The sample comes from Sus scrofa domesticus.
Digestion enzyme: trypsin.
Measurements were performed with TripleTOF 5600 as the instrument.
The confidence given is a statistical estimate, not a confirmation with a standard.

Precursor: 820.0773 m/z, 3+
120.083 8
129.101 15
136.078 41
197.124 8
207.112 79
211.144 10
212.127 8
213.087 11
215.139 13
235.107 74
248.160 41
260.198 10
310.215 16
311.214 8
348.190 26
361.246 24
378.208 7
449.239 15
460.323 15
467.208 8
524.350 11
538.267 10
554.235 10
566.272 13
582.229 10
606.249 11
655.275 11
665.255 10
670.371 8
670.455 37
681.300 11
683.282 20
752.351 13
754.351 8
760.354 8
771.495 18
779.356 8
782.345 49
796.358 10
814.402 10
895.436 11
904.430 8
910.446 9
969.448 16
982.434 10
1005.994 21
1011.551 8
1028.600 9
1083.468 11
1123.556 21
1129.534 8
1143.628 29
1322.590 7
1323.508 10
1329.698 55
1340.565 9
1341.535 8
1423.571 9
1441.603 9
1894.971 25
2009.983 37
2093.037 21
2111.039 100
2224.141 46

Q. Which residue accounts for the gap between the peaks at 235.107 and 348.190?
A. A residue mass of 113.084, that of leucine or isoleucine (L/I), matches the observed gap of 113.083.

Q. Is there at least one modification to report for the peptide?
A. Nope.

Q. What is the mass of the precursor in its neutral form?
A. Using (m/z − 1.00728) × 3, the mass is 2457.210 Da.

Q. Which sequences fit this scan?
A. AYITDGGTNHVWDQETPIVLTK
Reliability: firm

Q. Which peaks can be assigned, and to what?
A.
mz,ion
129.101,y1-H2O
136.078,immonium Y
207.112,a2
211.144,internal PI
215.139,internal IT
235.107,b2
248.160,y2
310.215,internal PIV
348.190,b3
361.246,y3
449.239,b4
670.455,y6
771.495,y7
779.356,b8
814.402,parent-NH3 3+
1028.600,y9
1129.534,b11
1143.628,y10
1329.698,y11
1894.971,y17
2009.983,y18
2093.037,y19-H2O
2111.039,y19
2224.141,y20

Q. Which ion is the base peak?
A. That's y19 at m/z 2111.039, in other words the last 19 residues (TDGGTNHVWDQETPIVLTK), charge 1+.

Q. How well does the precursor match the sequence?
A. We calculate m/z 820.0798, so the error is -3.1 ppm.